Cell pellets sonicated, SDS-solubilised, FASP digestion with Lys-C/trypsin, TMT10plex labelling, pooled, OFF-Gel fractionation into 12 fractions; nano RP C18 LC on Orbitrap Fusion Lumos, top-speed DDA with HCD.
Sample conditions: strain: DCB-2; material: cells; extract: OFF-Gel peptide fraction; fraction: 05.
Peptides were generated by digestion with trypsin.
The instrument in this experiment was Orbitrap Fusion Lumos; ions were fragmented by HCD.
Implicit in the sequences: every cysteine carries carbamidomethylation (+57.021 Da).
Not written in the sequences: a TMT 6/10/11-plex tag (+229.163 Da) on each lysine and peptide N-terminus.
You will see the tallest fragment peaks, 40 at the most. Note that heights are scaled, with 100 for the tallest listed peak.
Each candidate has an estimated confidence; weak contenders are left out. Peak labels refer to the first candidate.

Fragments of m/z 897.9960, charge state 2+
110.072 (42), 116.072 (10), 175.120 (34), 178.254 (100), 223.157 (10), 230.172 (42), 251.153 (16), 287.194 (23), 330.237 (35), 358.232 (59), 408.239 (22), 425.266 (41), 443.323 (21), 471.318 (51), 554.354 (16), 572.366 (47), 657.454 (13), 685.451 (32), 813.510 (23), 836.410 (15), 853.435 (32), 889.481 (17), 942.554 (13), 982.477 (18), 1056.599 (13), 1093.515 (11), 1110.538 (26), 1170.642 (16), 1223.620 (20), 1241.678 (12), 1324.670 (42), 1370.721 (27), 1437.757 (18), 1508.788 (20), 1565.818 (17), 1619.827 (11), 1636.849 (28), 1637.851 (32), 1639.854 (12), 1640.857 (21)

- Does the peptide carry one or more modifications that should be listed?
  Negative.

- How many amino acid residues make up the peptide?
  14 residues long.

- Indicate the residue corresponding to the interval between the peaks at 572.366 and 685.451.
  For a gap of 113.085, the match is leucine or isoleucine (L/I), with residue mass 113.084.

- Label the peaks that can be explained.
  175.120 [y1 +R]; 425.266 [y3 +HI]; 853.435 [y7]; 982.477 [y8 +E]; 1110.538 [y9 +Q]; 1223.620 [y10 +I]; 1324.670 [y11 +T]; 1437.757 [y12 +I]; 1508.788 [y13 +A]; 287.194 [b1 +G]; 358.232 [b2 +A]; 471.318 [b3 +I]; 572.366 [b4 +T]; 685.451 [b5 +I]; 813.510 [b6 +Q]; 942.554 [b7 +E]; 1056.599 [b8 +N]; 1170.642 [b9 +N]; 1241.678 [b10 +A]; 1370.721 [b11 +E]; 408.239 [y3-NH3]; 836.410 [y7-NH3]; 1093.515 [y9-NH3]; 554.354 [b4-H2O]; 330.237 [a2]; 443.323 [a3]; 657.454 [a5]; 889.481 [precursor-NH3^2]; 223.157 [HI-CO internal]; 251.153 [HI internal]; 110.072 [immonium H]; 230.172 [whole tag]

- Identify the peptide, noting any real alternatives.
  GAITIQENNAEHIR
Estimated confidence: 0.99

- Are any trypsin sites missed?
  Missed sites: 0.